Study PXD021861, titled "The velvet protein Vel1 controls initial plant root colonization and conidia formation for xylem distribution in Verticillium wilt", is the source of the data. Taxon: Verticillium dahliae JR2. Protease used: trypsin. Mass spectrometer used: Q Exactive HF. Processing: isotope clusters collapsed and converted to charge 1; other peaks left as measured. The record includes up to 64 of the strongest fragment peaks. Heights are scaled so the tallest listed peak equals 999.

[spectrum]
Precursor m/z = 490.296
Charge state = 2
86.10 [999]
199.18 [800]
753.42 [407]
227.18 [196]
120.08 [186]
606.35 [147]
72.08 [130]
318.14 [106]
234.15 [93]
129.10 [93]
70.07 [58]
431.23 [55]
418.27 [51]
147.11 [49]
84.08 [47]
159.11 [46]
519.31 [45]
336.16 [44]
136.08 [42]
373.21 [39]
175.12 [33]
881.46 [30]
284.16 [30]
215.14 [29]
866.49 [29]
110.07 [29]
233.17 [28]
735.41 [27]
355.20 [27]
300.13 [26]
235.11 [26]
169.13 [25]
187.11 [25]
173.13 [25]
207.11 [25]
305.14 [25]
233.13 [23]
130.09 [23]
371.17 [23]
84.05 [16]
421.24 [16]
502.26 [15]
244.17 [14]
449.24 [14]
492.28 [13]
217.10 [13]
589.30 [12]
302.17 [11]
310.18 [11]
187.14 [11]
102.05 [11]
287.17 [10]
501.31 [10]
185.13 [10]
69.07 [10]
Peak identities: 147.11 is y1+ +K, 234.15 is y2+ +S, 418.27 is y4+ +IA, 519.31 is y5+ +T, 606.35 is y6+ +S, 753.42 is y7+ +F, 866.49 is y8+ +I, 227.18 is b2+ +LI, 129.10 is y1-H2O+, 130.09 is y1-NH3+, 287.17 is y3-H2O+, 735.41 is y7-H2O+, 199.18 is a2+, 185.13 is internal-IA, 187.14 is internal-TI-CO, 207.11 is internal-FS-CO, 215.14 is internal-TI, 217.10 is internal-FS-H2O, 235.11 is internal-FS, 284.16 is internal-STI-H2O, 302.17 is internal-STI, 318.14 is internal-FST-H2O, 336.16 is internal-FST, 373.21 is internal-STIA, 449.24 is internal-IFST, 84.08 is imm. K-NH3, 86.10 is imm. L/I, 120.08 is imm. F
Shortlist: {"LIFSTIASK": "99%"}
PTMs: none; Molecular formula: C46H78N10O13; Calculated monoisotopic mass: 978.5750 Da; Bonds covered: 7 of 8; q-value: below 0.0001; Protein match: 26S proteasome regulatory subunit 6B homolog (BJF96_g4195, A0A2J8D1C0); Taxon: Verticillium dahliae